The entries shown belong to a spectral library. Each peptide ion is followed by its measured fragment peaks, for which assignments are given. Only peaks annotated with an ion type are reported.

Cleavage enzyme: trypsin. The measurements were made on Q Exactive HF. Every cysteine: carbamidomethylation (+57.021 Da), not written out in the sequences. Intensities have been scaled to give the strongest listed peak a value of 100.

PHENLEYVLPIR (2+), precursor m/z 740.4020
175.118 : 13 = y1
207.124 : 12 = a2
235.118 : 100 = b2
267.108 : 10 = int(HE)
364.160 : 8 = b3
368.226 : 9 = y3-NH3
385.255 : 22 = y3
498.339 : 12 = y4
691.871 : 10 = y11^2+
692.376 : 13 = y11^2+ iso1
760.473 : 13 = y6
889.509 : 28 = y7
1116.639 : 35 = y9
1245.681 : 83 = y10
Match confidence: firm, 99%